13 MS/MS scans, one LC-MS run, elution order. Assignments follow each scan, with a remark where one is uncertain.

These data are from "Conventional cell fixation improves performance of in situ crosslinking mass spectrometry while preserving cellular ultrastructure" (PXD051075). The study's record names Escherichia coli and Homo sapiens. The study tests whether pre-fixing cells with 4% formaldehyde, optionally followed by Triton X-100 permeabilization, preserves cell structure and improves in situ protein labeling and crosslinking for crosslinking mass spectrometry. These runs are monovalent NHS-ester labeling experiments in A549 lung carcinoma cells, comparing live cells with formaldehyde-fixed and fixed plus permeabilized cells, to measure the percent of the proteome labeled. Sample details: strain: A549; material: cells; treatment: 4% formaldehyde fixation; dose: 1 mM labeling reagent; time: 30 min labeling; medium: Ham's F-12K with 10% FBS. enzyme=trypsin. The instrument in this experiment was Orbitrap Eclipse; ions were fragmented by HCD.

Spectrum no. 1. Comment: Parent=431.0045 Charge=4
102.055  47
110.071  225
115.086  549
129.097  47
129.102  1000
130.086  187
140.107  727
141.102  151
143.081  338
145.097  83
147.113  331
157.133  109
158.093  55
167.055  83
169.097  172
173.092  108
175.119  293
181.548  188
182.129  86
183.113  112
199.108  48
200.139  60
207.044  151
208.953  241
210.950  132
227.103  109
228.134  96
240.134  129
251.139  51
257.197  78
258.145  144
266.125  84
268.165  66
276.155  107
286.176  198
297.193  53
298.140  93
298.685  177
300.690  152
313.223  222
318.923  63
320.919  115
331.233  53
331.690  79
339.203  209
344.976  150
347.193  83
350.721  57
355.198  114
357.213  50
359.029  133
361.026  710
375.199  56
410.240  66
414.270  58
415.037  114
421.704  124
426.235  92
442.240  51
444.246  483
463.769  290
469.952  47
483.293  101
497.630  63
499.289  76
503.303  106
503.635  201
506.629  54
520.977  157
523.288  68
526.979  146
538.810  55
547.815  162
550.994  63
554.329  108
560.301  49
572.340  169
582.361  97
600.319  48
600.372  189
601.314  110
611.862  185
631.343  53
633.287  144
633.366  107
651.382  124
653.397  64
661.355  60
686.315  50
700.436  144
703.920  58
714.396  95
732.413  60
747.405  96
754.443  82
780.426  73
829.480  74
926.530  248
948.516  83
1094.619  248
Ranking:
  AAATK[Propionyl]KPAPEKKPAEK (favoured, 80%)
  AAATKK[Propionyl]PAPEKKPAEK (outside chance, 10%)
Too few site-determining ions to place the modification firmly.
Source protein: Large ribosomal subunit protein uL4 (RPL4, P36578)
Annotated peaks for the first candidate:
- imm E, 102.055
- a2, 115.086
- y1-H2O, 129.102
- y1-NH3, 130.086
- b2, 143.081
- y1, 147.113
- y2-H2O, 258.145
- y2, 276.155
- internal-KPA, 297.193
- internal-APE, 298.140
- internal-ATK[Propionyl]-H2O, 339.203
- y3, 347.193
- y6++, 350.721
- internal-PEK, 355.198
- internal-ATK[Propionyl], 357.213
- internal-TK[Propionyl]K, 414.270
- y4-H2O, 426.235
- y4, 444.246
- y8++, 463.769
- internal-PEKK, 483.293
- b5, 499.289
- y13+++, 503.303
- internal-PAPEK, 523.288
- y14+++, 526.979
- y10-H2O++, 538.810
- y10++, 547.815
- y5-H2O, 554.329
- y5, 572.340
- y11++, 611.862
- internal-PAPEKK, 651.382
- y6, 700.436
- y12++, 703.920
- y13++, 754.443
- y7, 829.480
- y8, 926.530
- y10, 1094.619

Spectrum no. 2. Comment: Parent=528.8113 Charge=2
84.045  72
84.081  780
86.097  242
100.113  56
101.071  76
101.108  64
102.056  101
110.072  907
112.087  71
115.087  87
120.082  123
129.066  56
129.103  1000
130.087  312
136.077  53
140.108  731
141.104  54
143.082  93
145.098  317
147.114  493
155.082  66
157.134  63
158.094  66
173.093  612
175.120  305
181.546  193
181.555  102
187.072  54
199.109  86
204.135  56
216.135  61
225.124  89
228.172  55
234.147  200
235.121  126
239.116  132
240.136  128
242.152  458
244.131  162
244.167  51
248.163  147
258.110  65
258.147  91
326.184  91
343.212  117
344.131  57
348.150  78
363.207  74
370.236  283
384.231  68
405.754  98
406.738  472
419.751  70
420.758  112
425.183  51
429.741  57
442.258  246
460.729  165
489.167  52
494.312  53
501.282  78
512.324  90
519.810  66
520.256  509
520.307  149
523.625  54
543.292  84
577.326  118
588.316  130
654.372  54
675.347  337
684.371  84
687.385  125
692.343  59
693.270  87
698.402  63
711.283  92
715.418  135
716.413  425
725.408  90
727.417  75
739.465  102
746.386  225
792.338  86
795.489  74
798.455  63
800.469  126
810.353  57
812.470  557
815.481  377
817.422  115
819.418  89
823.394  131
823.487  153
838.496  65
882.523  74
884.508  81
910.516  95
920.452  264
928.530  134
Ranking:
  GK[Propionyl]VGRPTASK (outside chance, 35%)
  another sequence or form (favoured, 65%)
Annotated peaks:
- imm K-NH3, 84.081
- imm K, 101.108
- imm R-NH3, 112.087
- y1-H2O, 129.103
- y1-NH3, 130.087
- y1, 147.114
- y2-H2O, 216.135
- b2-NH3, 225.124
- y2, 234.147
- b2, 242.152
- precursor-H2O++, 519.810
- precursor-NH3++, 520.307
- y7-H2O, 698.402
- y7, 716.413
- a8, 795.489
- y8-NH3, 798.455
- y8, 815.481
- b8, 823.487
- a9, 882.523
- b9, 910.516

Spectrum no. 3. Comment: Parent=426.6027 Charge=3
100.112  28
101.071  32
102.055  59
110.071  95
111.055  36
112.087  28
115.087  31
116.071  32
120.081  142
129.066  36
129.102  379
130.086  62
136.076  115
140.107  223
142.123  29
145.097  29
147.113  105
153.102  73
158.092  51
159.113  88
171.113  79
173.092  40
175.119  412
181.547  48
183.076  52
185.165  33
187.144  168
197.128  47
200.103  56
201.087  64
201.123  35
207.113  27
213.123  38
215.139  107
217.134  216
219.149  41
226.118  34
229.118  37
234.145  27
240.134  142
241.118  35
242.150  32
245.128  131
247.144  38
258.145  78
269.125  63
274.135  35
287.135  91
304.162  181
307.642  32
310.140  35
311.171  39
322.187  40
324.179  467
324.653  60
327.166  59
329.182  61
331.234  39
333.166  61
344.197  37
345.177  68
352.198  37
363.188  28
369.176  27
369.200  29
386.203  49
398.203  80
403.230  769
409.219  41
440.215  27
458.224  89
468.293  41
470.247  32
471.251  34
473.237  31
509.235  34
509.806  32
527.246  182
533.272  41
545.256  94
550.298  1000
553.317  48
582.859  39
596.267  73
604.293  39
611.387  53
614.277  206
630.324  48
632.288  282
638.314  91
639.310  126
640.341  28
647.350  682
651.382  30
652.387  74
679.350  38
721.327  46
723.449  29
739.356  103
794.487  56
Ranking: unassigned

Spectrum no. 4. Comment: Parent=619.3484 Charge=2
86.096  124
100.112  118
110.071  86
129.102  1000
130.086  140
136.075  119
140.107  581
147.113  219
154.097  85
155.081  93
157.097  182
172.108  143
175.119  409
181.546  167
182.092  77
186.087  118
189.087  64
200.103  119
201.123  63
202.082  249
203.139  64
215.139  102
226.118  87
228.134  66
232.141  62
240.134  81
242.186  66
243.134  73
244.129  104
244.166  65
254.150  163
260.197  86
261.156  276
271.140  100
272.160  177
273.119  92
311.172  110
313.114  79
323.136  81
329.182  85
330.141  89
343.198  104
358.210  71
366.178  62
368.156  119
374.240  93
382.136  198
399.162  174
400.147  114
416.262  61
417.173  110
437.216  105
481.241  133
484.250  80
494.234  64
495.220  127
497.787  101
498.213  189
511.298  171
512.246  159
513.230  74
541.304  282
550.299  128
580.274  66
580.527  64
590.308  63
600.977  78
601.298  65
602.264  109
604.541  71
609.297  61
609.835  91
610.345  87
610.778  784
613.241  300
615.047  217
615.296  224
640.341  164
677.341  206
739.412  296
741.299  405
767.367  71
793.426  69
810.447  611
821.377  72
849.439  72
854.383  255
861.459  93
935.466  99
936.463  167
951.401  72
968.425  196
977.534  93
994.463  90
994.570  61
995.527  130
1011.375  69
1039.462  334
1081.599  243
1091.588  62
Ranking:
  GVSK[Propionyl]AVEHINK (probable, 90%)
Cleavages seen: 9 of 10; Source protein: Alpha-enolase (ENO1, P06733); Residues whose order the peaks leave open: G1-V2
Annotated peaks:
- imm L/I, 86.096
- imm H, 110.071
- a2, 129.102
- y1-NH3, 130.086
- y1, 147.113
- b2, 157.097
- b3-H2O, 226.118
- b3, 244.129
- y2, 261.156
- internal-SK[Propionyl]A, 343.198
- internal-VEH, 366.178
- y3, 374.240
- internal-AVEH, 437.216
- internal-EHIN, 494.234
- y8++, 497.787
- y4, 511.298
- y9++, 541.304
- precursor-H2O++, 610.345
- y5, 640.341
- y6, 739.412
- y7-NH3, 793.426
- y7, 810.447
- b9, 977.534
- y8, 994.570
- y9, 1081.599
- b10, 1091.588

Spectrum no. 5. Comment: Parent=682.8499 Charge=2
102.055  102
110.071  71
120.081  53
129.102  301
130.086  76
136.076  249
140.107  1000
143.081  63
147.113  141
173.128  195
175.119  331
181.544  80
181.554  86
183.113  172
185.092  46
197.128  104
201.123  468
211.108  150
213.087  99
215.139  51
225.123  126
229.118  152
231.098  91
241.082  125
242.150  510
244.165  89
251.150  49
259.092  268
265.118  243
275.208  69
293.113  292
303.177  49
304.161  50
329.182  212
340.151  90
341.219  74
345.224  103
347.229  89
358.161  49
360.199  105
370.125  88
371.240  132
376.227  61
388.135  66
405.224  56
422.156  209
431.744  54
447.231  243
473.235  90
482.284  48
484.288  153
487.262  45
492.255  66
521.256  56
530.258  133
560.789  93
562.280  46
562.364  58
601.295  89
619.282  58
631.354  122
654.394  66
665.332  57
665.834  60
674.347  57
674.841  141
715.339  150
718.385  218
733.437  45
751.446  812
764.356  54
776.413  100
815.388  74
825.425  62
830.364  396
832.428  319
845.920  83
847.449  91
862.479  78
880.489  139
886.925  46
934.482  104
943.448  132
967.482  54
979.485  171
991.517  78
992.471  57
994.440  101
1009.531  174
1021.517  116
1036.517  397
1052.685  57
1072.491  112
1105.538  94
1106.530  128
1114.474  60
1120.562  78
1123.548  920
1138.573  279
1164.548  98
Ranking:
  GK[Propionyl]SGFNSK[Propionyl]SGQR (probable, 90%)
Cleavages seen: 9 of 11; Source protein: Heterogeneous nuclear ribonucleoproteins C1/C2 (HNRNPC, P07910); Residues whose order the peaks leave open: G1-K2, G4-F5
Annotated peaks:
- imm F, 120.081
- y1, 175.119
- b2-NH3, 225.123
- b2, 242.150
- y2, 303.177
- b3, 329.182
- y3, 360.199
- y4, 447.231
- internal-NSK[Propionyl]S, 473.235
- y10++, 562.280
- y5, 631.354
- y6, 718.385
- y7, 832.428
- y9, 1036.517
- y10-H2O, 1105.538
- y10-NH3, 1106.530
- y10, 1123.548

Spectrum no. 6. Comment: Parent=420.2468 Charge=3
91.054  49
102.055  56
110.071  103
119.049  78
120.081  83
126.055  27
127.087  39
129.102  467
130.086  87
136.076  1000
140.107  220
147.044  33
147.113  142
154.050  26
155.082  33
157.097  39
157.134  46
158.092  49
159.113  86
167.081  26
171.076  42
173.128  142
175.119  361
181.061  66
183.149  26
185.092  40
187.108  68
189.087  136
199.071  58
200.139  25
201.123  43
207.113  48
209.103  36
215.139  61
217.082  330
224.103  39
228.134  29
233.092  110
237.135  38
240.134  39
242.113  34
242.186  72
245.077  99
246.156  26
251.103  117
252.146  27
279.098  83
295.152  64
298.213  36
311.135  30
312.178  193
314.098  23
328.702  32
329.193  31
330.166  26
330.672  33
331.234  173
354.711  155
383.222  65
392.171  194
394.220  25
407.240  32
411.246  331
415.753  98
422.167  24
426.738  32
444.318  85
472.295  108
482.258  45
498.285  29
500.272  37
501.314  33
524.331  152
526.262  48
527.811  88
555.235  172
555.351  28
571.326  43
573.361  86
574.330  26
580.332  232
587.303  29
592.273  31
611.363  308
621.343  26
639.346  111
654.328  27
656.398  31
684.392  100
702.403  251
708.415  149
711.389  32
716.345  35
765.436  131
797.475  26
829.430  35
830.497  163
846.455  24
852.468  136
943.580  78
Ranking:
  VSELKEELK[Propionyl]K (probable, 90%)
Cleavages seen: 9 of 9; Source protein: Heterogeneous nuclear ribonucleoprotein U (HNRNPU, Q00839); Residues whose order the peaks leave open: none
Annotated peaks:
- imm E, 102.055
- y1-H2O, 129.102
- y1-NH3, 130.086
- y1, 147.113
- a2, 159.113
- b2, 187.108
- internal-SEL, 330.166
- y2, 331.234
- y6-NH3++, 407.240
- y6++, 415.753
- y3, 444.318
- y7++, 472.295
- internal-ELKE, 500.272
- y8-H2O++, 527.811
- y4-H2O, 555.351
- y9-H2O++, 571.326
- y4, 573.361
- y9++, 580.332
- y5-H2O, 684.392
- y5, 702.403
- y6, 830.497
- y7, 943.580

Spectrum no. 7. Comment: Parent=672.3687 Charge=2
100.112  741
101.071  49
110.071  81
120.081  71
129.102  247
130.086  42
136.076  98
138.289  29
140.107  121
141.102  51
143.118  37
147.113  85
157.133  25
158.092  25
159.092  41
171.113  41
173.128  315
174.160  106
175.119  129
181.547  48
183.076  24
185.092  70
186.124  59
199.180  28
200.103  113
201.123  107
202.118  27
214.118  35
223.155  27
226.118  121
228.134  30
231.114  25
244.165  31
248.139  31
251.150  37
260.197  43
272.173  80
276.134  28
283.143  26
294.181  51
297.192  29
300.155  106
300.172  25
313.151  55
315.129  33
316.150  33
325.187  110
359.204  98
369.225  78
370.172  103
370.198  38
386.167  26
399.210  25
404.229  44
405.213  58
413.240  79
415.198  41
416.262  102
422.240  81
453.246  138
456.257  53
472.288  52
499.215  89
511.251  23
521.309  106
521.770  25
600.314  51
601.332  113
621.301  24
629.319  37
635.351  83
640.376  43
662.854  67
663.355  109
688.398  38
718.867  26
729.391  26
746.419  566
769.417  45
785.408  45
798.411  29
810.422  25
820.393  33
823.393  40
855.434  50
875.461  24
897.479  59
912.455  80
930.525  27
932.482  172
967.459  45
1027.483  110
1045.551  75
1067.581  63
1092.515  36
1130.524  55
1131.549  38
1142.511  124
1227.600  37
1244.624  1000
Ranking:
  QFGLQEK[Propionyl]SPPR isolated at M+1 (uncertain, 40%)
  another sequence or form (uncertain, 60%)
Annotated peaks:
- a1, 101.071
- imm F, 120.081
- y1-NH3, 158.092
- y1, 175.119
- a2, 248.139
- y2, 272.173
- b2, 276.134
- y3, 369.225
- y4, 456.257
- y5, 640.376
- precursor-H2O++, 662.854
- precursor-H2O++ M+1, 663.355
- y6, 769.417
- y7, 897.479
- y9, 1067.581

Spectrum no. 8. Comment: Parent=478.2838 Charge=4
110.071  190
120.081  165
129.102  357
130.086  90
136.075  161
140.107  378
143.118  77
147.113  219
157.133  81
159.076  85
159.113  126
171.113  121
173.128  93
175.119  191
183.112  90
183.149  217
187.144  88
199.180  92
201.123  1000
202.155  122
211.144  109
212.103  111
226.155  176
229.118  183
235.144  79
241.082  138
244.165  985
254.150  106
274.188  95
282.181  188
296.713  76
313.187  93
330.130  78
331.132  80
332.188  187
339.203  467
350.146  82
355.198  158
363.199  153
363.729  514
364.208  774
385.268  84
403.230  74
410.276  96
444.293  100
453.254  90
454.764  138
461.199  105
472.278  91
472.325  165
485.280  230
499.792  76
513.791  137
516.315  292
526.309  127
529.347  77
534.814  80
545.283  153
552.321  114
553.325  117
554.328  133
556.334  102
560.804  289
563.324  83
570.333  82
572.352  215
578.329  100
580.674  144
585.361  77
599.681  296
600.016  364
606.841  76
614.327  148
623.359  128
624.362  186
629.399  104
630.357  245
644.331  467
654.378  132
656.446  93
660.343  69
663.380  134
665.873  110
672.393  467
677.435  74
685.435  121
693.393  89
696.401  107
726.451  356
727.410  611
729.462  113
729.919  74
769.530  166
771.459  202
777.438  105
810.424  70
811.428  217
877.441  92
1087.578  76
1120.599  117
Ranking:
  IGPK[Propionyl]KPLPDHVSIVEPK (favoured, 75%)
  IGPKK[Propionyl]PLPDHVSIVEPK (outside chance, 10%)
  another sequence or form (outside chance, 15%)
Too few site-determining ions to place the modification firmly.
Source protein: Small ribosomal subunit protein uS3 (RPS3, P23396)
Annotated peaks for the first candidate:
- imm H, 110.071
- y1-H2O, 129.102
- y1-NH3, 130.086
- a2, 143.118
- y1, 147.113
- b2, 171.113
- y2-H2O, 226.155
- y2, 244.165
- b5-NH3++, 282.181
- internal-GPK[Propionyl], 339.203
- internal-PDH, 350.146
- y3-H2O, 355.198
- internal-PK[Propionyl]K, 410.276
- b8++, 444.293
- y8++, 454.764
- y4, 472.278
- y10++, 560.804
- b10++, 570.333
- y15+++, 580.674
- y5, 585.361
- y16+++, 599.681
- y16+++ M+1, 600.016
- y6-H2O, 654.378
- b12++, 663.380
- y12++, 665.873
- y6, 672.393
- b6, 677.435
- y13++, 729.919
- y7, 771.459
- y10, 1120.599

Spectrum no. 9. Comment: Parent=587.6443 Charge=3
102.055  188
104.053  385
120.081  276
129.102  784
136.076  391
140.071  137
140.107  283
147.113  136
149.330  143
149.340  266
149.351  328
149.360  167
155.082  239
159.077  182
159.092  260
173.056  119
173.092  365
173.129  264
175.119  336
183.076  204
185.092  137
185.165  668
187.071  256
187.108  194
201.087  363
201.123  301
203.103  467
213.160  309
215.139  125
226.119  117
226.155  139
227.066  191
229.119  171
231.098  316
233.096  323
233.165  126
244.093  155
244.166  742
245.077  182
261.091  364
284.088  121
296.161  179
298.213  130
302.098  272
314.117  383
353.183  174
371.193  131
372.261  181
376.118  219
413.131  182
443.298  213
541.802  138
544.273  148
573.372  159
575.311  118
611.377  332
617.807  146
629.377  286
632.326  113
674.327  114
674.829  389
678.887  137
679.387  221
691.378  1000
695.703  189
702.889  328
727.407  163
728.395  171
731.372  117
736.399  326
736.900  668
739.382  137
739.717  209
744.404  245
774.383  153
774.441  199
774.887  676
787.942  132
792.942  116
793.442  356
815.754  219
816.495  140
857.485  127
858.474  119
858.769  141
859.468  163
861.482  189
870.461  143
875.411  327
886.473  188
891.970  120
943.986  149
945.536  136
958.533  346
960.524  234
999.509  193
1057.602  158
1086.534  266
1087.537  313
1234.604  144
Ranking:
  VLSLNFSEC[Carbamidomethyl]HTK[Propionyl]IR isolated at M+1 (uncertain, 40%)
  another sequence or form (uncertain, 60%)
Annotated peaks:
- imm E, 102.055
- imm F, 120.081
- y1, 175.119
- a2, 185.165
- b2, 213.160
- y4, 573.372
- y10++, 674.327
- y10++ M+1, 674.829
- y12++, 774.383
- y12++ M+1, 774.887
- y6, 870.461
- y7, 999.509
- y8, 1086.534
- y8 M+1, 1087.537

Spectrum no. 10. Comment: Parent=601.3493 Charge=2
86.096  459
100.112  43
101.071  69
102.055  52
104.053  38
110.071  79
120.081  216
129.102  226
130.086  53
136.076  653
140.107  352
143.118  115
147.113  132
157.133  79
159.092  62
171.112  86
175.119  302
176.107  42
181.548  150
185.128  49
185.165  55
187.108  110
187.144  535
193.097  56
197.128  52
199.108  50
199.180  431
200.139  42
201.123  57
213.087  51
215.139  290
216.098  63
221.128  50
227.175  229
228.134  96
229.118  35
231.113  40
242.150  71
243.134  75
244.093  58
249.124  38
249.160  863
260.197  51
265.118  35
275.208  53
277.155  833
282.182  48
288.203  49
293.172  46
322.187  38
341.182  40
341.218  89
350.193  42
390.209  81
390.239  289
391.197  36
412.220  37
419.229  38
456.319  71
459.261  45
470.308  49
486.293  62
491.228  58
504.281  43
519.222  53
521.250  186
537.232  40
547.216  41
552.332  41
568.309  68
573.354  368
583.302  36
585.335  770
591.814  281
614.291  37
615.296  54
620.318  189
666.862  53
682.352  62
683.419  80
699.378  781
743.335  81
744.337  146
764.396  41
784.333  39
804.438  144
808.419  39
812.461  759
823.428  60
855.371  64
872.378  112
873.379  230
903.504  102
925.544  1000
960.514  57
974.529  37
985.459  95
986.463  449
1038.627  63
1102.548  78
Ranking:
  YLLLNPK[Propionyl]ER (probable, 90%)
Cleavages seen: 6 of 8; Source protein: Transcription elongation regulator 1 (TCERG1, O14776); Residues whose order the peaks leave open: P6-E8
Annotated peaks:
- imm L/I, 86.096
- imm E, 102.055
- imm Y, 136.076
- y1, 175.119
- internal-LL-CO, 199.180
- internal-LN-CO, 200.139
- internal-LL, 227.175
- internal-LN, 228.134
- a2, 249.160
- b2, 277.155
- internal-PK[Propionyl], 282.182
- y4++, 293.172
- internal-LLN, 341.218
- y5++, 350.193
- b3, 390.239
- y4-NH3, 568.309
- y4, 585.335
- y5-NH3, 682.352
- y5, 699.378
- y6, 812.461
- y7, 925.544
- y8, 1038.627

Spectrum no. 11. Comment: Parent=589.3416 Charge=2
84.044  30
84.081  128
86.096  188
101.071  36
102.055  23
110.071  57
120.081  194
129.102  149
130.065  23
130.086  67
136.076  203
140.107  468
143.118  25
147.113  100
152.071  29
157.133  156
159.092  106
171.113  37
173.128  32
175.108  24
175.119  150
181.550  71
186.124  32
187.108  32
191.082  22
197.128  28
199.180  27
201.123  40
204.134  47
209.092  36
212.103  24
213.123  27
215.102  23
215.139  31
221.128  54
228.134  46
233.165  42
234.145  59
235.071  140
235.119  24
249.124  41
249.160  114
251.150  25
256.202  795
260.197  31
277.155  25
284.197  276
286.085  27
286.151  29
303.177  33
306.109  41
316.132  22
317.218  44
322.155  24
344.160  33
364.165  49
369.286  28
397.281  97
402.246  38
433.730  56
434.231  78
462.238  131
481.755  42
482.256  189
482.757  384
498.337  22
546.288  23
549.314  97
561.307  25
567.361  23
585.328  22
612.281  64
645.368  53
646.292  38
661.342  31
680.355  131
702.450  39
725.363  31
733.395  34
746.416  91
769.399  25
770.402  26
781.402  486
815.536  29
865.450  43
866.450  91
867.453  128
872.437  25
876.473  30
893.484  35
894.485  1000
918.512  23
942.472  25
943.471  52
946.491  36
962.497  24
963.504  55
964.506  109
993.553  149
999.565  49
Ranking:
  K[Propionyl]VITMFVQR (probable, 90%)
Cleavages seen: 8 of 8; Source protein: X-ray repair cross-complementing protein 5 (XRCC5, P13010); Residues whose order the peaks leave open: none
Annotated peaks:
- imm Q-NH3, 84.044
- imm L/I, 86.096
- imm Q, 101.071
- imm F, 120.081
- a1, 157.133
- y1, 175.119
- internal-IT-H2O, 197.128
- internal-IT, 215.139
- internal-VQ, 228.134
- a2, 256.202
- b2, 284.197
- y2-NH3, 286.151
- y2, 303.177
- a3, 369.286
- b3, 397.281
- y3, 402.246
- y4, 549.314
- y5, 680.355
- y6, 781.402
- y7-H2O, 876.473
- y7, 894.485
- y8, 993.553

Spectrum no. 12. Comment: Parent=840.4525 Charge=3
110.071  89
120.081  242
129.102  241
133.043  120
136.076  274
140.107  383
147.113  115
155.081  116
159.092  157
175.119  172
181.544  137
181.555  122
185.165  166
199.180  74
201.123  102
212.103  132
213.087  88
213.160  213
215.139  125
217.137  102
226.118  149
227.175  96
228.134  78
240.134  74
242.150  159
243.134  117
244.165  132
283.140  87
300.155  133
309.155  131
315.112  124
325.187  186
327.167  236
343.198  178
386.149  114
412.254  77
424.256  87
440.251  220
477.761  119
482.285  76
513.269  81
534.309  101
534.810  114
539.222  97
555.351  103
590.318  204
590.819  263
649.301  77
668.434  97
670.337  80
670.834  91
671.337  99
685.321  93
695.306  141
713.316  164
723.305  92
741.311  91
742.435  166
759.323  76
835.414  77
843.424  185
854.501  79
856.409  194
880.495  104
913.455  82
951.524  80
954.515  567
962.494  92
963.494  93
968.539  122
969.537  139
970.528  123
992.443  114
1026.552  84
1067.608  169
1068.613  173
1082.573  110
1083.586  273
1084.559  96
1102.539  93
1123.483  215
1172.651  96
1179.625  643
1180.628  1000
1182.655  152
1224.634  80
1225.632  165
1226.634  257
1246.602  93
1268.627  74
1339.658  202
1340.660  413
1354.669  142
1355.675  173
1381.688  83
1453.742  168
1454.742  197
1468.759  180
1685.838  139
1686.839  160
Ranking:
  K[Propionyl]GTVLLADNVIC[Carbamidomethyl]PGAPDFLAHVR (favoured, 80%)
  another sequence or form (outside chance, 20%)
Annotated peaks:
- imm H, 110.071
- imm F, 120.081
- imm C(cam), 133.043
- y1, 175.119
- internal-PGA, 226.118
- b2, 242.150
- internal-LAD, 300.155
- internal-C[Carbamidomethyl]PG, 315.112
- b3-H2O, 325.187
- b3, 343.198
- internal-C[Carbamidomethyl]PGA, 386.149
- b4-H2O, 424.256
- y8++, 477.761
- y4, 482.285
- b10++, 534.309
- b10++ M+1, 534.810
- b5, 555.351
- y11++, 590.318
- y11++ M+1, 590.819
- b6, 668.434
- y12++, 670.337
- y12++ M+1, 670.834
- y12++ M+2, 671.337
- y6, 742.435
- b8, 854.501
- y8, 954.515
- b9, 968.539
- b9 M+1, 969.537
- b10, 1067.608
- b10 M+1, 1068.613
- y10, 1082.573
- y11, 1179.625
- y12, 1339.658

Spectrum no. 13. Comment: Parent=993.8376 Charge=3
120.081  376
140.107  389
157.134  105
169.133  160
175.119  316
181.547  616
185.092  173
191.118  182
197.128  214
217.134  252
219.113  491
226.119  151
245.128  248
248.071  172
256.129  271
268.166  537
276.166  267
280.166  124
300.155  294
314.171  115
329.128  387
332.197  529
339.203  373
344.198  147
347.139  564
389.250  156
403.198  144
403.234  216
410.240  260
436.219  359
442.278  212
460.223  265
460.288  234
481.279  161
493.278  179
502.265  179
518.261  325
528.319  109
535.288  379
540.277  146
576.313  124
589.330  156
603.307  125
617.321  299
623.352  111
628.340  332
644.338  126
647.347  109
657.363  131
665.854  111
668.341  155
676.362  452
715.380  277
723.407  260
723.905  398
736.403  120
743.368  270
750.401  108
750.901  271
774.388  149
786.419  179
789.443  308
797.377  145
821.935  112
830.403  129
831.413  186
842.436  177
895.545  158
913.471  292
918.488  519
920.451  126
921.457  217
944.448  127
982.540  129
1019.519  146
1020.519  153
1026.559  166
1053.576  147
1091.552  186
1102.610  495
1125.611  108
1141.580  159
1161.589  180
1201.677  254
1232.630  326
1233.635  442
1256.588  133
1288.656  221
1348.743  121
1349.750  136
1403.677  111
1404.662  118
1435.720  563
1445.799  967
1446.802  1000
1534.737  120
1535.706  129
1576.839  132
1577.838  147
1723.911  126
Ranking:
  C[Carbamidomethyl]SVLPLSQNQEFMPFVK[Propionyl]ELSEALTR (probable, 90%)
Cleavages seen: 17 of 24; Source protein: Glycine--tRNA ligase (GARS1, P41250); Residues whose order the peaks leave open: C1-S2, P5-E11
Annotated peaks:
- imm F, 120.081
- y1, 175.119
- b2, 248.071
- y2, 276.166
- internal-EAL, 314.171
- b3-H2O, 329.128
- internal-PFV, 344.198
- b3, 347.139
- y3, 389.250
- y4-H2O, 442.278
- b4, 460.223
- y4, 460.288
- internal-PFVK[Propionyl], 528.319
- internal-PLSQN, 540.277
- y5, 589.330
- internal-PFVK[Propionyl]E, 657.363
- y6, 676.362
- y12++, 723.407
- y12++ M+1, 723.905
- y7, 789.443
- y8, 918.488
- y9, 1102.610
- y10, 1201.677
- b11, 1256.588
- y11, 1348.743
- y11 M+1, 1349.750
- y12, 1445.799
- y12 M+1, 1446.802
- y13, 1576.839
- y13 M+1, 1577.838
- y14, 1723.911